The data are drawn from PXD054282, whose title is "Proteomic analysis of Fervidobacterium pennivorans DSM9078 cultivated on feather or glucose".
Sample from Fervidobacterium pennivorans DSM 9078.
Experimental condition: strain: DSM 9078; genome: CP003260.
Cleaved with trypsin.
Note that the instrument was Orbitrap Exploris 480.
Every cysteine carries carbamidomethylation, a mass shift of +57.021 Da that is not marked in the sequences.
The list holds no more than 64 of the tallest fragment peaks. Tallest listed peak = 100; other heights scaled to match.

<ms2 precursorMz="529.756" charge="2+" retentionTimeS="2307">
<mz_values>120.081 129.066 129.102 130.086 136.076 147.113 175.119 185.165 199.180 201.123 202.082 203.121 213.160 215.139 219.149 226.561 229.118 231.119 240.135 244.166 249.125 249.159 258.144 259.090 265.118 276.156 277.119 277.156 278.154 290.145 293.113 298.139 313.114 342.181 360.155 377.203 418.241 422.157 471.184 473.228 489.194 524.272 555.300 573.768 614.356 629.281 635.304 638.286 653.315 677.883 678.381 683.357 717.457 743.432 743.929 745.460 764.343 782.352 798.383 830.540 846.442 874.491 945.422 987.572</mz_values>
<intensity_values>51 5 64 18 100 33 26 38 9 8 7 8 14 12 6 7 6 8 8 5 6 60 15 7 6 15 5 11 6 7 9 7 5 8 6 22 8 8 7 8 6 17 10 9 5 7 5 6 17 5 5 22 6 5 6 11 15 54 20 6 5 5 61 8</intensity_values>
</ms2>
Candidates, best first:
#1 IYEEFTEK (confidence 99%)
PTMs: none
Chemical formula: C49H71N9O17
Explained intensity: 61%
Cleavages seen: 7 of 7
From protein: Lon protease (lon, H9UA14)
Residues: 536-543
Taxon: Fervidobacterium pennivorans
Neutral mass: 1057.497 Da
What each peak is:
- 120.081: F immonium
- 129.102: y1-18
- 130.086: y1-17
- 136.076: Y immonium
- 147.113: y1
- 249.125: internal FT
- 249.159: a2
- 258.144: y2-18
- 265.118: internal YE-28
- 276.156: y2
- 277.119: internal EF
- 277.156: b2
- 293.113: internal YE
- 377.203: y3
- 422.157: internal YEE
- 524.272: y4
- 635.304: y5-18
- 653.315: y5
- 764.343: y6-18
- 782.352: y6
- 945.422: y7